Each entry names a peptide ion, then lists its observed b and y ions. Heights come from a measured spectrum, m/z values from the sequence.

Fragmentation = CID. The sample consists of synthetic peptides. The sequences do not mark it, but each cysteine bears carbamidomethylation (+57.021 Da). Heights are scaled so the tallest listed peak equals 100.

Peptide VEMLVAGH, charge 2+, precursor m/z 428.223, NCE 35
-----
ion 156.077: 5 y1
ion 213.098: 4 y2
ion 229.118: 57 b2
ion 284.135: 15 y3
ion 314.168: 5 y6^2+
ion 360.159: 13 b3
ion 383.204: 27 y4
ion 473.243: 13 b4
ion 496.288: 24 y5
ion 572.311: 9 b5
ion 627.328: 100 y6
ion 643.348: 3 b6
ion 756.371: 5 y7
-----

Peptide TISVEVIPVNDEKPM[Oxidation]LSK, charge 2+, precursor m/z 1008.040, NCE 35
-----
ion 494.264: 3 y4
ion 530.282: 2 b5
ion 591.317: 9 y5
ion 629.350: 5 b6
ion 637.326: 3 y11^2+
ion 719.412: 4 y6
ion 742.435: 4 b7
ion 743.403: 2 y13^2+
ion 807.924: 3 y14^2+
ion 848.455: 9 y7
ion 857.458: 3 y15^2+
ion 900.974: 9 y16^2+
ion 963.482: 2 y8
ion 1077.525: 3 y9
ion 1167.626: 1 b11
ion 1273.646: 100 y11
ion 1296.668: 1 b12
ion 1386.730: 13 y12
ion 1424.763: 2 b13
ion 1485.798: 4 y13
ion 1614.841: 1 y14
-----

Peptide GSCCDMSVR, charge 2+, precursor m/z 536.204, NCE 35
-----
ion 175.119: 5 y1
ion 274.187: 6 y2
ion 305.091: 4 b3
ion 361.219: 21 y3
ion 464.178: 100 y7^2+
ion 492.260: 11 y4
ion 507.694: 7 y8^2+
ion 580.149: 5 b5
ion 607.287: 14 y5
ion 711.190: 9 b6
ion 767.317: 33 y6
ion 798.221: 3 b7
ion 897.290: 6 b8
ion 927.348: 5 y7
-----

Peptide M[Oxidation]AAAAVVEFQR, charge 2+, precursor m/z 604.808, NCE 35
-----
ion 175.119: 4 y1
ion 219.080: 28 b2
ion 290.117: 28 b3
ion 303.178: 8 y2
ion 339.682: 6 y5^2+
ion 361.154: 31 b4
ion 389.216: 6 y6^2+
ion 424.735: 4 y7^2+
ion 432.191: 35 b5
ion 450.246: 24 y3
ion 460.253: 9 y8^2+
ion 495.772: 9 y9^2+
ion 531.260: 67 b6
ion 579.289: 74 y4
ion 630.328: 30 b7
ion 678.357: 100 y5
ion 759.371: 17 b8
ion 777.425: 72 y6
ion 848.462: 71 y7
ion 906.439: 6 b9
ion 919.500: 72 y8
ion 990.537: 24 y9
ion 1034.498: 8 b10
ion 1061.574: 4 y10
-----

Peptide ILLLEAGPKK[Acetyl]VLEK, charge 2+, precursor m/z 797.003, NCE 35
-----
ion 227.175: 6 b2
ion 276.155: 6 y2
ion 340.259: 21 b3
ion 389.239: 14 y3
ion 453.344: 5 b4
ion 468.300: 2 b9^2+
ion 470.795: 5 y8^2+
ion 488.308: 11 y4
ion 506.314: 13 y9^2+
ion 553.353: 13 b10^2+
ion 570.835: 16 y10^2+
ion 582.386: 8 b5
ion 602.887: 12 b11^2+
ion 627.377: 38 y11^2+
ion 653.423: 11 b6
ion 658.413: 14 y5
ion 659.429: 6 b12^2+
ion 683.919: 100 y12^2+
ion 710.445: 8 b7
ion 723.950: 5 b13^2+
ion 740.461: 26 y13^2+
ion 786.508: 1 y6
ion 883.561: 41 y7
ion 935.592: 5 b9
ion 940.583: 89 y8
ion 1011.620: 76 y9
ion 1105.698: 13 b10
ion 1140.662: 50 y10
ion 1204.766: 26 b11
ion 1253.746: 18 y11
ion 1317.850: 16 b12
ion 1366.830: 9 y12
ion 1446.893: 20 b13
-----

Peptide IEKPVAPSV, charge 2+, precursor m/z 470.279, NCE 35
-----
ion 205.118: 13 y2
ion 234.644: 2 b4^2+
ion 243.134: 37 b2
ion 284.179: 7 b5^2+
ion 302.171: 87 y3
ion 368.224: 23 b7^2+
ion 371.229: 33 b3
ion 373.208: 18 y4
ion 411.740: 100 b8^2+
ion 413.737: 4 y8^2+
ion 567.350: 16 b5
ion 569.329: 27 y6
ion 638.387: 90 b6
ion 697.424: 89 y7
ion 735.440: 8 b7
ion 822.472: 14 b8
ion 826.467: 11 y8
-----

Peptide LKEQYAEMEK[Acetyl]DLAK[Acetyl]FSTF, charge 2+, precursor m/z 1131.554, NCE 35
-----
ion 371.229: 2 b3
ion 499.287: 6 b4
ion 501.234: 11 y4
ion 635.322: 5 y10^2+
ion 662.351: 7 b5
ion 671.340: 42 y5
ion 704.327: 4 b11^2+
ion 733.388: 23 b6
ion 742.377: 11 y6
ion 760.869: 10 b12^2+
ion 765.363: 1 y12^2+
ion 855.461: 21 y7
ion 862.430: 43 b7
ion 881.440: 23 b14^2+
ion 882.413: 4 y14^2+
ion 946.443: 15 y15^2+
ion 954.974: 56 b15^2+
ion 970.488: 19 y8
ion 993.471: 42 b8
ion 998.490: 29 b16^2+
ion 1010.964: 1 y16^2+
ion 1049.014: 20 b17^2+
ion 1075.012: 2 y17^2+
ion 1122.514: 27 b9
ion 1140.594: 4 y9
ion 1269.636: 19 y10
ion 1292.619: 63 b10
ion 1400.677: 29 y11
ion 1407.646: 48 b11
ion 1520.730: 80 b12
ion 1529.719: 12 y12
ion 1591.767: 100 b13
ion 1600.756: 12 y13
ion 1761.873: 82 b14
ion 1763.820: 8 y14
ion 1891.878: 2 y15
ion 1908.941: 11 b15
ion 1995.973: 2 b16
-----

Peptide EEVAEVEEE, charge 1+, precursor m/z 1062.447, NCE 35
-----
ion 358.161: 6 b3
ion 406.146: 2 y3
ion 429.198: 5 b4
ion 505.214: 6 y4
ion 558.241: 23 b5
ion 634.257: 7 y5
ion 657.309: 42 b6
ion 705.294: 9 y6
ion 786.352: 50 b7
ion 804.362: 10 y7
ion 915.394: 100 b8
ion 933.405: 3 y8
-----

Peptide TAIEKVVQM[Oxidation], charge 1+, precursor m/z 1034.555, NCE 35
-----
ion 393.180: 1 y3
ion 415.219: 11 b4
ion 492.249: 3 y4
ion 543.314: 18 b5
ion 620.344: 12 y5
ion 642.382: 100 b6
ion 741.451: 99 b7
ion 749.386: 11 y6
ion 862.470: 7 y7
ion 869.509: 81 b8
-----

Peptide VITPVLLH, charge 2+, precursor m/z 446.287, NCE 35
-----
ion 213.160: 36 b2
ion 269.161: 2 y2
ion 289.687: 1 y5^2+
ion 314.207: 26 b3
ion 340.211: 28 y6^2+
ion 578.366: 43 y5
ion 679.414: 100 y6
-----